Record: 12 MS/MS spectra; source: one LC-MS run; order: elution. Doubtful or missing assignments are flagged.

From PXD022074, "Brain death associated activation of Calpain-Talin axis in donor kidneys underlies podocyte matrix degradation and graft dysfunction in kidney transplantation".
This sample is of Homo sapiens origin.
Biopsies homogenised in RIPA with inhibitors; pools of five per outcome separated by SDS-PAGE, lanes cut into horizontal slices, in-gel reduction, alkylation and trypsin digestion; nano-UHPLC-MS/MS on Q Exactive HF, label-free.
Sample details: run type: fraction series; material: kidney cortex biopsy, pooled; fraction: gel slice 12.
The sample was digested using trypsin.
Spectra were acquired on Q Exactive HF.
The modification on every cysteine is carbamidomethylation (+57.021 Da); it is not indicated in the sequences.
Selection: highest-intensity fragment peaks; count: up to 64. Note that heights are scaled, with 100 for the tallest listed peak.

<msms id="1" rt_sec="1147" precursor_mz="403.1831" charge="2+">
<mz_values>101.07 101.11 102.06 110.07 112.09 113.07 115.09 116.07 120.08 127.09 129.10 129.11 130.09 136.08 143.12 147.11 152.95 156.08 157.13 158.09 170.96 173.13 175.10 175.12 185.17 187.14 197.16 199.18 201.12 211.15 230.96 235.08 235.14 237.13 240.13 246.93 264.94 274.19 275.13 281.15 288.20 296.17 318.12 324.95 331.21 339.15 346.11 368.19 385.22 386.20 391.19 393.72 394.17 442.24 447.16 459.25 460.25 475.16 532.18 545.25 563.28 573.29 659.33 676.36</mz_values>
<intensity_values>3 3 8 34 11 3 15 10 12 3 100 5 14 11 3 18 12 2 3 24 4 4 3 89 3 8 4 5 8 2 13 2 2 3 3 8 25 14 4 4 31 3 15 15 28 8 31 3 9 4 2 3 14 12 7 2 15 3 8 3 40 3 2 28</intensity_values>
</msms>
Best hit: ACNEGVR
P(correct): 80%
Labelled peaks: imm E = 102.06 | imm R-NH3 = 112.09 | imm R = 129.11 | y1-NH3+ = 158.09 | y1+ = 175.12 | y2+ = 274.19 | a3+ = 318.12 | y3+ = 331.21 | b3+ = 346.11 | y4-H2O+ = 442.24 | y4+ = 460.25 | b4+ = 475.16 | b5+ = 532.18

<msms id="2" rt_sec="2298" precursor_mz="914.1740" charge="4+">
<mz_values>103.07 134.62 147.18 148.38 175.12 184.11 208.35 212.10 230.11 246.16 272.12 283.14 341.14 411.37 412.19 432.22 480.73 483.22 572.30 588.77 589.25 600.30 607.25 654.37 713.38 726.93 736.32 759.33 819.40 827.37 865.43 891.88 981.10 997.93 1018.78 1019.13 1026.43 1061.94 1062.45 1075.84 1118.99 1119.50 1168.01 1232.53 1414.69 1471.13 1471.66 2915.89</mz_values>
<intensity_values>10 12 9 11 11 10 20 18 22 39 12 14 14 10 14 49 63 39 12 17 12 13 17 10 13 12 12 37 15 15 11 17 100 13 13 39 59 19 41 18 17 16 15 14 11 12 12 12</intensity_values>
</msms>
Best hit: AGTAEAVIPENHEVLAGPDEHPQDTDARDADGEAR
P(correct): 90%
Mods: none | Matched intensity: 68% | Backbone bonds with an ion: 15 of 34 | Order taken from the database: A1-T3, A4-V7, P9-H12, V14-L15, P18-D19, H21-D24, T25-D26, A27-D31, G32-E33
Labelled peaks: y1+ = 175.12 | b3-H2O+ = 212.10 | b3+ = 230.11 | y2+ = 246.16 | int. AEA = 272.12 | b4-H2O+ = 283.14 | int. PEN = 341.14 | b5-H2O+ = 412.19 | y4+ = 432.22 | y9++ = 480.73 | b6-H2O+ = 483.22 | a7+ = 572.30 | y11++ = 588.77 | b7+ = 600.30 | int. PENHE = 607.25 | b8+ = 713.38 | y15++ = 827.37 | y16++ = 891.88 | y27+++ = 981.10 | y18++ = 997.93 | y28+++ = 1018.78 | y19++ = 1026.43 | y20++ = 1061.94 | y20++ isotope = 1062.45 | y22++ = 1168.01 | y23++ = 1232.53 | y27++ = 1471.13

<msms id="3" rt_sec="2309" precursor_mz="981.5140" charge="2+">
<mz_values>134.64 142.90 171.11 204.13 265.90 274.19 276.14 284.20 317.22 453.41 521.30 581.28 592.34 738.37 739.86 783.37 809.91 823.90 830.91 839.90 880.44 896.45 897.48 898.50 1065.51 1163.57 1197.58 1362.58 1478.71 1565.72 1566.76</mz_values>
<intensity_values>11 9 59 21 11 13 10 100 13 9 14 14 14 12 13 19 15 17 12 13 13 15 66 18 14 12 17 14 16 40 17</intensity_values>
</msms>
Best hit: VALLSGGGSGHEPAHAGFIGK
P(correct): 90%
Mods: none | Matched intensity: 65% | Backbone bonds with an ion: 9 of 20 | Order taken from the database: V1-A2, G6-E12, P13-H15, G17-F18, G20-K21
Labelled peaks: b2+ = 171.11 | y2+ = 204.13 | b3+ = 284.20 | y3+ = 317.22 | y5+ = 521.30 | y6+ = 592.34 | y16++ = 739.86 | y17++ = 783.37 | y18-H2O++ = 830.91 | y19++ = 896.45 | y9+ = 897.48 | b12+ = 1065.51 | y16+ = 1478.71 | y17+ = 1565.72

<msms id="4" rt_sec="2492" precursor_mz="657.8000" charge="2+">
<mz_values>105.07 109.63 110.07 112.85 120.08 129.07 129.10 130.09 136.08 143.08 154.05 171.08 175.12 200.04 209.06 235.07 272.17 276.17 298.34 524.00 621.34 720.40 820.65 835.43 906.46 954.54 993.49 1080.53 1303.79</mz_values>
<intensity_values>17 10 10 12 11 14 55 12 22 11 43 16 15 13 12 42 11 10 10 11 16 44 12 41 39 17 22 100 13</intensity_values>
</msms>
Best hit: SM[+15.9949]SSADVEVARF
P(correct): 90%
Mods: oxidation on M2 | Matched intensity: 50% | Backbone bonds with an ion: 6 of 11 | Order taken from the database: S1-M2, E8-F12
Labelled peaks: imm F = 120.08 | b2-CH4SO+ = 171.08 | b2+ = 235.07 | y5+ = 621.34 | y6+ = 720.40 | y7+ = 835.43 | y8+ = 906.46 | y9+ = 993.49 | y10+ = 1080.53

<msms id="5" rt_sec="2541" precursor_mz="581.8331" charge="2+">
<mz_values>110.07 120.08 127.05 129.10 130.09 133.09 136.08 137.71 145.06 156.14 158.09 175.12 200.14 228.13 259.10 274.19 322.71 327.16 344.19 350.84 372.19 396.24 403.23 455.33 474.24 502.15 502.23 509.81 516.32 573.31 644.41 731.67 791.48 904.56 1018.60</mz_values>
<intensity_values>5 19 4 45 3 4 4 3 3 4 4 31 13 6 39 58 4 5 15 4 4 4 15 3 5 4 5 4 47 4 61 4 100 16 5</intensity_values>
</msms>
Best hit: GSNLFKLEVR
P(correct): 99%
Mods: none | Matched intensity: 83% | Backbone bonds with an ion: 8 of 9 | Order taken from the database: G1-S2
Labelled peaks: imm F = 120.08 | b2-H2O+ = 127.05 | b2+ = 145.06 | y1-NH3+ = 158.09 | y1+ = 175.12 | int. NL-CO = 200.14 | int. NL = 228.13 | b3+ = 259.10 | y2+ = 274.19 | y5++ = 322.71 | a4+ = 344.19 | b4+ = 372.19 | y6++ = 396.24 | y3+ = 403.23 | b5-NH3+ = 502.23 | y8++ = 509.81 | y4+ = 516.32 | prec-NH3++ = 573.31 | y5+ = 644.41 | y6+ = 791.48 | y7+ = 904.56 | y8+ = 1018.60

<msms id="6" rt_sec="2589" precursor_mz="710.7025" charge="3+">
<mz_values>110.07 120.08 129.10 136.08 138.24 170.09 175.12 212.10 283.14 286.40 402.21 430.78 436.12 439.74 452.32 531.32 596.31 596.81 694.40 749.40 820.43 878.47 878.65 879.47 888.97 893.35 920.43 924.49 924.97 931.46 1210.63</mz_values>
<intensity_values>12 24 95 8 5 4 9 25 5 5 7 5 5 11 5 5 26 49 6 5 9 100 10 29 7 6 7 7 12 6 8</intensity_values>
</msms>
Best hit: NPAAHCGLVGFKPSYGLVSR
P(correct): 90%
Mods: only the fixed ones | Matched intensity: 46% | Backbone bonds with an ion: 9 of 19 | Order taken from the database: N1-P2, C6-V9, G10-K12, P13-S14, G16-S19
Labelled peaks: imm H = 110.07 | imm F = 120.08 | imm Y = 136.08 | y1+ = 175.12 | b2+ = 212.10 | b3+ = 283.14 | y8++ = 439.74 | y5+ = 531.32 | y6+ = 694.40 | y15++ = 820.43 | y8+ = 878.47 | y16++ = 888.97 | b9+ = 920.43 | y17++ = 924.49

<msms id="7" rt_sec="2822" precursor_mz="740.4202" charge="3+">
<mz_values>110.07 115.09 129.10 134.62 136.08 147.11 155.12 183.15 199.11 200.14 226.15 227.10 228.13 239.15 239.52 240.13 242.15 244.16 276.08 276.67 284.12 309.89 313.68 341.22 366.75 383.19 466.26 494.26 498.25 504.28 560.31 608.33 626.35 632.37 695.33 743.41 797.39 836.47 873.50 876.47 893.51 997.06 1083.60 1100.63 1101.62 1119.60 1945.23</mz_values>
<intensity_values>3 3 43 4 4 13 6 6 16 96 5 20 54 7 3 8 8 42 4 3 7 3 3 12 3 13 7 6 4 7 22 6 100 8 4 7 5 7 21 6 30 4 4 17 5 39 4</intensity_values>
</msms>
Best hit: NIIQKFEKVPEGPIPPSTPK
P(correct): 90%
Mods: none | Matched intensity: 77% | Backbone bonds with an ion: 7 of 19 | Order taken from the database: N1-I2, Q4-V9, P10-E11, G12-I14, P15-T18
Labelled peaks: y1-H2O+ = 129.10 | y1+ = 147.11 | int. TP = 199.11 | a2+ = 200.14 | y2-H2O+ = 226.15 | int. PE = 227.10 | b2+ = 228.13 | int. IQ = 242.15 | y2+ = 244.16 | int. PEG = 284.12 | y6++ = 313.68 | b3+ = 341.22 | int. VPEG = 383.19 | int. PEGPI = 494.26 | int. FEKV = 504.28 | y11++ = 560.31 | y6-H2O+ = 608.33 | y6+ = 626.35 | y9+ = 893.51 | y11+ = 1119.60

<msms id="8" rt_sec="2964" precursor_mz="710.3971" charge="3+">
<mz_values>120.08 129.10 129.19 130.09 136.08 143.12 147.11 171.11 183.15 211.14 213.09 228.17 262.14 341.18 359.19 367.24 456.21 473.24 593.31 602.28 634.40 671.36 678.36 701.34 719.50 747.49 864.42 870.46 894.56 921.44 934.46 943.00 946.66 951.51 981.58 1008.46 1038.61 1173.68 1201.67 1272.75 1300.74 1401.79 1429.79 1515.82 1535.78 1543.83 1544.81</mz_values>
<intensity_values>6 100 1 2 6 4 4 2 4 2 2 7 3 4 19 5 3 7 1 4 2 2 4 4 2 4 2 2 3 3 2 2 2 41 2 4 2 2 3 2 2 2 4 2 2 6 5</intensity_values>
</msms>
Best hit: VKPIRPIGIFSGYVENPDK
P(correct): 99%
Mods: none | Matched intensity: 80% | Backbone bonds with an ion: 11 of 18 | Order taken from the database: V1-K2, P3-R5, P6-F10
Labelled peaks: imm F = 120.08 | y1-H2O+ = 129.10 | y1-NH3+ = 130.09 | imm Y = 136.08 | int. IG-CO = 143.12 | y1+ = 147.11 | int. IG = 171.11 | b2-NH3+ = 211.14 | int. PD = 213.09 | b2+ = 228.17 | y2+ = 262.14 | y3-H2O+ = 341.18 | y3+ = 359.19 | int. PIR = 367.24 | y4-NH3+ = 456.21 | y4+ = 473.24 | y5+ = 602.28 | int. PIRPIG = 634.40 | y6+ = 701.34 | y7+ = 864.42 | y8+ = 921.44 | y17-NH3++ = 943.00 | y17++ = 951.51 | y9+ = 1008.46 | y14+ = 1535.78

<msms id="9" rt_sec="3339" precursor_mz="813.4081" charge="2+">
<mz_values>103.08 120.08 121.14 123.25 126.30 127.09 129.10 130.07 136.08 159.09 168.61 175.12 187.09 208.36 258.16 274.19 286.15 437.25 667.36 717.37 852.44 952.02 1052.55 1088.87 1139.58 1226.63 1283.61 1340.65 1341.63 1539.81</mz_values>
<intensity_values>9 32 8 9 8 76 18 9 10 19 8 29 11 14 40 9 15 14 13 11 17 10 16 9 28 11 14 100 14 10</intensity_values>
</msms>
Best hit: VWGGSSSLNAMVYVR
P(correct): 99%
Mods: none | Matched intensity: 54% | Backbone bonds with an ion: 9 of 14 | Order taken from the database: V1-W2, S7-L8, N9-A10, M11-V12
Labelled peaks: imm Y = 136.08 | imm W = 159.09 | y1+ = 175.12 | a2+ = 258.16 | y2+ = 274.19 | b2+ = 286.15 | y3+ = 437.25 | y5+ = 667.36 | y7+ = 852.44 | y9+ = 1052.55 | y10+ = 1139.58 | y11+ = 1226.63 | y13+ = 1340.65

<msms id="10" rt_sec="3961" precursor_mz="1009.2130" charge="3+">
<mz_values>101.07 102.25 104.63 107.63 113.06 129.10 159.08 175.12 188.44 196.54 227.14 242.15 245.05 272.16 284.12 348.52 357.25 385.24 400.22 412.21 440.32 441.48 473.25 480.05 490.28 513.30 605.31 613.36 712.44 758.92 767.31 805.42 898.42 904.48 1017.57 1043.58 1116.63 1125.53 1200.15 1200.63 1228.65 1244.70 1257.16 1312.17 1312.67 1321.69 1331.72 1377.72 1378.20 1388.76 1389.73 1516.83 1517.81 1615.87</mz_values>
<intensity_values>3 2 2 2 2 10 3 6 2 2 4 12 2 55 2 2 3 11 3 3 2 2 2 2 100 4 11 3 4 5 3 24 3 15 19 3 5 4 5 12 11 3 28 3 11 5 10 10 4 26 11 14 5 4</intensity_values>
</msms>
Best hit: TGILQGGPESEVELVKGSQVLVTVDPAFR
P(correct): 99%
Mods: none | Matched intensity: 79% | Backbone bonds with an ion: 18 of 28 | Order taken from the database: T1-G2, P8-S10, E11-V15, T23-V24, P26-F28
Labelled peaks: imm Q = 101.07 | b2+ = 159.08 | y1+ = 175.12 | int. LQ = 242.15 | b3+ = 272.16 | a4+ = 357.25 | b4+ = 385.24 | y4-NH3+ = 473.25 | y4+ = 490.28 | b5+ = 513.30 | y5+ = 605.31 | y14++ = 758.92 | y7+ = 805.42 | y8+ = 904.48 | y9+ = 1017.57 | y19++ = 1043.58 | y10+ = 1116.63 | y22++ = 1200.15 | y23++ = 1228.65 | y11+ = 1244.70 | y24++ = 1257.16 | y25-H2O++ = 1312.17 | y25-NH3++ = 1312.67 | y12+ = 1331.72 | y26++ = 1377.72 | y13+ = 1388.76 | y14+ = 1516.83

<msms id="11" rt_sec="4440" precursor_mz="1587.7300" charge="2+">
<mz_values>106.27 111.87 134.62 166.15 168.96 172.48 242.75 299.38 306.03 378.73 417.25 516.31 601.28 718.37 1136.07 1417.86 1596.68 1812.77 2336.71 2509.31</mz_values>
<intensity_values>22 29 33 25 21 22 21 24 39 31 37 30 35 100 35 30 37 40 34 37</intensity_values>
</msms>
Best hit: VIGESDIMQEFLSESDENYNGVSDVELR
P(correct): 60%
Labelled peaks: y3+ = 417.25 | y4+ = 516.31 | b6+ = 601.28 | y6+ = 718.37 | y16+ = 1812.77

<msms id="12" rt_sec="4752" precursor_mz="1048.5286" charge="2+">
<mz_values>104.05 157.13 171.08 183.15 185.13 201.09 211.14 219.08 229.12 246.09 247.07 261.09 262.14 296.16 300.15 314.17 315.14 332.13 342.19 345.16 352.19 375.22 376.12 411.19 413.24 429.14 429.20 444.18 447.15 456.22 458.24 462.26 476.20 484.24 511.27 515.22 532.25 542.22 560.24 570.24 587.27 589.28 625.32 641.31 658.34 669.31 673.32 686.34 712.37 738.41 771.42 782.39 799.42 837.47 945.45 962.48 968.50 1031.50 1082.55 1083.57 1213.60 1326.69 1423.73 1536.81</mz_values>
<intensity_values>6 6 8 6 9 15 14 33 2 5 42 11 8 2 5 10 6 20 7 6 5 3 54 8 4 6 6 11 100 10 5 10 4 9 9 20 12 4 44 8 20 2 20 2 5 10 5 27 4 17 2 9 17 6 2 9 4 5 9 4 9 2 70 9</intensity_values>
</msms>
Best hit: DMEALLPLMNMVIYSIDK
P(correct): 99%
Mods: none | Matched intensity: 79% | Backbone bonds with an ion: 15 of 17 | Order taken from the database: D1-M2, D17-K18
Labelled peaks: imm M = 104.05 | int. AL-CO = 157.13 | int. LP-CO = 183.15 | int. AL = 185.13 | int. EA = 201.09 | int. LP = 211.14 | a2+ = 219.08 | int. ID = 229.12 | int. MN = 246.09 | b2+ = 247.07 | int. ME = 261.09 | y2+ = 262.14 | int. EAL-H2O = 296.16 | int. EAL = 314.17 | int. MEA = 332.13 | int. NMV = 345.16 | y3+ = 375.22 | b3+ = 376.12 | b4-H2O+ = 429.14 | b4+ = 447.15 | int. PLMN = 456.22 | int. NMVI = 458.24 | y4+ = 462.26 | int. MNMV = 476.20 | a5+ = 532.25 | b5-H2O+ = 542.22 | b5+ = 560.24 | int. PLMNM = 587.27 | y5+ = 625.32 | b6+ = 673.32 | int. PLMNMV = 686.34 | y12++ = 712.37 | y6+ = 738.41 | y7+ = 837.47 | y8+ = 968.50 | y9+ = 1082.55 | y10+ = 1213.60 | y11+ = 1326.69 | y12+ = 1423.73 | y13+ = 1536.81